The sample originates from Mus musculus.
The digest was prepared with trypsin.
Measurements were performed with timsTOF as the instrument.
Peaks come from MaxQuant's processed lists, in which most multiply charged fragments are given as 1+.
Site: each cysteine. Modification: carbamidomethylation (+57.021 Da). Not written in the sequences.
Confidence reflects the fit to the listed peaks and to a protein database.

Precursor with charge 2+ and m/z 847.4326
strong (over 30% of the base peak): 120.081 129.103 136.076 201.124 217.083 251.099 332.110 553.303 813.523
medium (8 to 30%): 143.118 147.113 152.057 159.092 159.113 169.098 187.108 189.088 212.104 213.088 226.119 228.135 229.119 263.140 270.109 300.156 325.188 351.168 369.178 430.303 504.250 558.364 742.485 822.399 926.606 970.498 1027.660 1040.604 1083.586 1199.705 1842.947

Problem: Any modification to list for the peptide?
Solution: Nope.

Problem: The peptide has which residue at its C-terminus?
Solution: K, lysine.

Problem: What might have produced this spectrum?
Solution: SEDYGDTLAAIQGLLK, very strong, 99%

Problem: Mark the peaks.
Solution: y1-H2O at 129.103; immonium Y at 136.076; y1 at 147.113; a2 at 189.088; b2 at 217.083; b3 at 332.110; y4 at 430.303; y5 at 558.364; y7 at 742.485; y8 at 813.523; y9 at 926.606; y10 at 1027.660; y12 at 1199.705